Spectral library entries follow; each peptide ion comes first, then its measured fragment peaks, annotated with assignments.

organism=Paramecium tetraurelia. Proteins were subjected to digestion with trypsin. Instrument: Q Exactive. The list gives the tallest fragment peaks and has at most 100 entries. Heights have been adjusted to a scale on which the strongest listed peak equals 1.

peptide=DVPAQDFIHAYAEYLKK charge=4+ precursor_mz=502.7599
101.0711,0.04 imm(Q)
102.0523,0.03
102.9389,0.02
104.0652,0.05
108.0979,0.02
110.0724,0.31 imm(H)
114.1288,0.02
120.0818,0.09 imm(F)
122.0822,0.22
127.0878,0.10
129.1029,0.54 y1-H2O
130.0813,0.06
133.0865,0.18
135.0806,0.02
136.0766,0.30 imm(Y)
141.1023,0.22
142.0826,0.08
147.1133,0.14 y1
149.0459,0.08
158.1163,0.04
159.8834,0.02
167.0563,0.16
169.0980,0.19
172.1342,0.09
175.4788,0.02
177.1131,0.03
183.0767,0.02
187.1085,1.00 a2
197.1665,0.02
200.1045,0.03
201.1279,0.02
209.1030,0.04
213.1470,0.12
215.1032,0.14 b2
222.1431,0.20
225.1205,0.10
239.0940,0.05
242.1865,0.03
251.0693,0.15
253.0947,0.03
257.1969,0.03 y2-H2O
262.1417,0.02
265.7287,0.02
275.2082,0.18 y2
281.0527,0.08
289.0174,0.08
290.2117,0.17
292.2271,0.04
297.1570,0.10 int PAQ
299.0627,0.48
301.1131,0.29
301.1568,0.09
303.1212,0.27
308.2232,0.05
311.0271,0.11
344.9765,0.03
359.0275,0.18
364.1495,0.04 int YAE
366.2297,0.09
368.2430,0.04
383.2537,0.03
388.2904,0.08 y3
405.2015,0.16
412.1820,0.04 int PAQD
415.0371,0.20
421.2143,0.02
422.2084,0.12
429.0903,0.05
440.7201,0.10
449.2525,0.17
457.7569,0.02 y7^2
522.2488,0.12
536.9456,0.08
547.0479,0.03
549.2560,0.03
551.3499,0.06 y4
559.2521,0.10 int PAQDF
561.8022,0.18 y9^2
598.6407,0.07 y15^3
622.2888,0.08
655.3480,0.05
672.3442,0.03
677.3606,0.07
743.4006,0.15
749.3855,0.15 y12^2
751.4396,0.05 y6
804.9103,0.10 y13-NH3^2
848.9305,0.17 y14^2
914.4954,0.13 y7
985.5358,0.16 y8
1122.5907,0.08 y9
Est. probability: 99%

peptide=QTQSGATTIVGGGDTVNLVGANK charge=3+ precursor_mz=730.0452
104.0543,0.32
110.0738,0.10
122.0821,0.32
129.1029,1.00 y1-H2O
130.0757,0.09
136.0766,0.29
144.0639,0.20
147.1135,0.29 y1
201.0703,0.04
209.0922,0.10
219.0807,0.10
226.1192,0.21
230.0905,0.07
243.1460,0.04 y2-H2O
244.1289,0.11 y2-NH3
247.0763,0.18
251.0838,0.06
253.0933,0.14
261.1561,0.14 y2
262.1406,0.57
292.1664,0.14
321.1319,0.10
332.1927,0.05 y3
368.1340,0.09
370.1680,0.29
377.1677,0.11
379.1768,0.20
386.1603,0.05
389.2142,0.57 y4
421.7241,0.04
435.7211,0.12
445.2108,0.05 b4
449.6927,0.35
474.1826,0.05
477.7244,0.05
481.2078,0.05
485.1976,0.04 b5-NH3
488.2841,0.26 y5
492.1947,0.14
522.2205,0.04
539.2037,0.05
556.2370,0.07 b6-NH3
563.7436,0.05
595.5927,0.10
601.3688,0.10 y6
607.2214,0.36
637.2495,0.05
653.2678,0.06
656.2935,0.15 b7-H2O
659.2731,0.10
686.9947,0.10
689.7878,0.10
715.4056,0.48 y7
716.2597,0.20
721.3287,0.05
722.3067,0.12
735.3191,0.18
736.9637,0.12
739.3333,0.25
745.3006,0.09
747.3331,0.06
752.2698,0.04
757.3473,0.43 b8-H2O
762.3232,0.04
775.3585,0.23 b8
789.4155,0.12
814.4758,0.12 y8
818.3496,0.05
823.9946,0.05
829.3361,0.04
831.3245,0.11
852.4166,0.12
859.3463,0.24
866.6907,0.09
867.9946,0.12
870.4297,0.28 b9-H2O
872.2330,0.23
887.3967,0.07
890.4688,0.12
892.8856,0.04
898.3779,0.21
905.4115,0.11
910.7017,0.24
915.5226,0.12 y9
930.0489,0.04
954.0590,0.19
978.6551,0.10
982.3931,0.25
1013.4042,0.17
1030.5375,0.06 y10
1059.4509,0.05
1073.5563,0.05
1087.5780,0.13 y11
1106.5687,0.09
1126.4861,0.05
1144.5857,0.23 y12
1186.6381,0.05
1201.6211,0.78 y13
1239.5580,0.05
1300.6737,0.15 y14
Est. probability: 99%

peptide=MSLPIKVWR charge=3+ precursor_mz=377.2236
101.0395,0.02
104.0562,0.42
107.0868,0.03
109.1023,0.03
111.0805,0.03
119.0868,0.02
120.0829,0.03
121.1036,0.03
122.0821,0.43
125.0970,0.05
128.1079,0.02
129.0807,0.29
132.0665,0.02
133.0888,0.03
135.0957,0.08
137.0790,0.02
139.0993,0.04
141.0922,0.02
144.0641,0.05
146.0643,0.06
149.0311,0.16
151.0653,0.05
153.0901,0.05
155.1147,0.04
156.1005,0.04
157.0845,0.13
158.1182,0.04
159.0730,0.02
165.0836,0.02
167.1072,0.02
169.0868,0.03
170.1162,0.08
171.1299,0.11
173.1293,0.36
175.1225,0.10
183.1473,0.42
185.0806,0.16
188.1287,0.05
191.0826,0.06 a2
199.1789,0.09
201.1118,0.06
204.1311,0.01
211.1455,0.13
218.1311,0.04
219.0725,0.03
227.1763,0.03
241.1364,0.02
245.0792,0.04
251.0616,0.14
259.2063,0.02
277.2174,0.04
288.0026,0.09
289.0349,0.12
290.0050,0.08
294.2217,0.07
294.6696,0.03
299.1071,0.05
301.1415,1.00
306.2071,0.03
314.1541,0.03 b3-H2O
321.1312,0.06
323.0196,0.04
339.2404,0.04 int PIK
344.1721,0.02 y2-NH3
351.7260,0.02
358.0656,0.06
360.0753,0.21
361.1898,0.13
379.2398,0.18
393.2194,0.09
399.7534,0.69 y6^2
438.3072,0.03 int PIKV
456.2935,0.04 y7^2
460.2669,0.27 y3
499.8108,0.02 y8^2
541.3098,0.04
588.3618,0.66 y4
688.3743,0.06
701.4454,0.26 y5
785.4297,0.04
798.4977,0.51 y6
Est. probability: 99%